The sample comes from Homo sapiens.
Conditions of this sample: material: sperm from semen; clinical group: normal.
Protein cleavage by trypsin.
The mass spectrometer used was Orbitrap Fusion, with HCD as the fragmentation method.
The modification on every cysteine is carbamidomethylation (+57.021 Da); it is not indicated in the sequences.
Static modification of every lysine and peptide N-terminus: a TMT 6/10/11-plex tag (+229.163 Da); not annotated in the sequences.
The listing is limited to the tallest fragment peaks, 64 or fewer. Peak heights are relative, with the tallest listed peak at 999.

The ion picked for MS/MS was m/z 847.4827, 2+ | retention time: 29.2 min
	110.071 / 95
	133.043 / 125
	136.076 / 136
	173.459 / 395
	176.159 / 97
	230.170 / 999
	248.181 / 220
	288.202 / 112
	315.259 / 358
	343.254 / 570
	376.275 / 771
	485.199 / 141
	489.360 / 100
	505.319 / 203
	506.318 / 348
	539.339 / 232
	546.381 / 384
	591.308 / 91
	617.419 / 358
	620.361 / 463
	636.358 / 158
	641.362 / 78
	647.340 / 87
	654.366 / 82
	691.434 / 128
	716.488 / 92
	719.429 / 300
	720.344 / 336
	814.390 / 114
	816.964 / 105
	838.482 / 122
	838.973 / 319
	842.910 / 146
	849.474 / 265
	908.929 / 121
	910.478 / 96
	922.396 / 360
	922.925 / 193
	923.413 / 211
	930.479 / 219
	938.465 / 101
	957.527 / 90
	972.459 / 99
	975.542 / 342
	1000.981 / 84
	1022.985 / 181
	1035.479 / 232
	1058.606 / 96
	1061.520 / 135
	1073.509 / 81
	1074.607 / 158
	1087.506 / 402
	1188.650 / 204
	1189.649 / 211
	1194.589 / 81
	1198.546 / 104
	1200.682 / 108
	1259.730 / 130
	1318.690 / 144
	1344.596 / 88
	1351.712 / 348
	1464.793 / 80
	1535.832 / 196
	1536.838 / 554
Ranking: {"IYNVEPLMEK": "99%"}
Mods: only the fixed ones | Theoretical neutral mass: 1692.9526 Da | Mass error: -1.0 ppm | Intensity explained: 46% | From protein: WD repeat domain phosphoinositide-interacting protein 4 (WDR45, Q9Y484)
Labelled peaks:
y1: 376.275
y2: 505.319
y3: 636.358
y6: 975.542
y7: 1074.607
y8: 1188.650
y9: 1351.712
b1: 343.254
b2: 506.318
b3: 620.361
b4: 719.429
b7: 1058.606
b8: 1189.649
b9: 1318.690
y6-H2O: 957.527
a1: 315.259
a4: 691.434
p-H2O^2: 838.482
p-NH3^2: 838.973
imm Y: 136.076
tag ion: 230.170